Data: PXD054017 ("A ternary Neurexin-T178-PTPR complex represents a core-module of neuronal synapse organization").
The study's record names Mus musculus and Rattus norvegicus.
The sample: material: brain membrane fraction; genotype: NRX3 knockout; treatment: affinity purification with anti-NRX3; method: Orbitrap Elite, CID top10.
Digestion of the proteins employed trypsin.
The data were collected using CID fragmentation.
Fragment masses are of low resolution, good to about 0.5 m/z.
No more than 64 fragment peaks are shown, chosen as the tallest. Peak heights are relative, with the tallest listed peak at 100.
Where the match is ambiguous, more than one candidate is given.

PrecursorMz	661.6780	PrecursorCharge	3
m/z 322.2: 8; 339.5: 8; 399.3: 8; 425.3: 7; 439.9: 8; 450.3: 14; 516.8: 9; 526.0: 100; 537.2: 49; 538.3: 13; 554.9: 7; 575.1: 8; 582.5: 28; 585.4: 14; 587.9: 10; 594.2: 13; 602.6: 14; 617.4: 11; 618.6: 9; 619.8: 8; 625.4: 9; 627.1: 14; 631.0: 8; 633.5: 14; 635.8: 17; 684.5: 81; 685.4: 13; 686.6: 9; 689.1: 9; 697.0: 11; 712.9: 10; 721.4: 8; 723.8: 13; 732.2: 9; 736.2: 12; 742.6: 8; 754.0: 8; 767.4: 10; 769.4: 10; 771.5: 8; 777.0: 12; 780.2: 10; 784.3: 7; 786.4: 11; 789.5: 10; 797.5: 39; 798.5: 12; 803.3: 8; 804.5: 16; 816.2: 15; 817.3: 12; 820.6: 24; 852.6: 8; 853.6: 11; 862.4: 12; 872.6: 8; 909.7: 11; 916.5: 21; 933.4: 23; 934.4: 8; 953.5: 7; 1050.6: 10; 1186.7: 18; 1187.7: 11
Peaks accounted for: 322.2 y2 +FR, 450.3 y3 +Q, 537.2 y4 +S, 684.5 y5 +F, 797.5 y6 +L, 399.3 y6 2+, 953.5 y8 +GV, 1050.6 y9 +P, 526.0 y9 2+, 582.5 y10 2+ +L, 780.2 y13 2+ +FTF, 853.6 y14 2+ +F, 425.3 b3 +YNF, 820.6 b6 +FTF, 933.4 b7 +L, 1186.7 b10 +PGV, 594.2 b10 2+, 723.8 b12 2+ +LF, 767.4 b13 2+ +S, 803.3 b6-NH3, 916.5 b7-NH3, 538.3 y4 isotope, 685.4 y5 isotope, 798.5 y6 isotope, 934.4 b7 isotope, 1187.7 b10 isotope
Likeliest peptide: YNFFTFLPGVLFSQFR (0.99)
Modified residues: none | Formula: C100H135N21O22 | Theoretical neutral mass: 1982.0091 Da | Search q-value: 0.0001 | Precursor neutral mass: 1982.012 Da | Order not shown by the fragments: Y1-N2, F4-F6, G9-V10, F15-R16